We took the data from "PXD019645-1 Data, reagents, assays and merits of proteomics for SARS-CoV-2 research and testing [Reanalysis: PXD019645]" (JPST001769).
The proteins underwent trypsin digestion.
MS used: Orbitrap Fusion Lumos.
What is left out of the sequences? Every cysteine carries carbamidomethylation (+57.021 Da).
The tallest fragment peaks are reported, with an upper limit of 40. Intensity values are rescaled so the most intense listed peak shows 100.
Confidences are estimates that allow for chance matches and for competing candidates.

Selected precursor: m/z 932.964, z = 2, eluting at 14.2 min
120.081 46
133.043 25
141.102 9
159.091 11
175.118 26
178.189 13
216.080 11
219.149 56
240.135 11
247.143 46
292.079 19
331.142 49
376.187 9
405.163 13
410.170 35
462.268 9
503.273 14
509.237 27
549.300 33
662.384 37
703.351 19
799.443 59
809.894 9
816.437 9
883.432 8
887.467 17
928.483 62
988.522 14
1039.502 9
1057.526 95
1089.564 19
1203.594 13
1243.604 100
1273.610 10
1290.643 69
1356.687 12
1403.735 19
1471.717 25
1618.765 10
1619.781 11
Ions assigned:
* 175.118 = y1
* 462.268 = y4
* 549.300 = y5
* 662.384 = y6
* 799.443 = y7
* 928.483 = y8
* 1057.526 = y9
* 1243.604 = y10
* 1356.687 = y11
* 1471.717 = y12
* 1618.765 = y13
* 809.894 = y13 2+
* 883.432 = y14 2+
* 247.143 = b2
* 509.237 = b4
* 1039.502 = y9-H2O
* 219.149 = a2
* 376.187 = int(FDL)
* 410.170 = int(FFD)
* 120.081 = imm. F
* 159.091 = imm. W
* 1619.781 = y13 isotope
Candidates:
  VFFDLWEEHISSSIR | 99%
Modifications: none | Calculated monoisotopic mass: 1863.9155 Da | Explained intensity: 68% | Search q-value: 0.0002 | Neutral mass: 1863.913 Da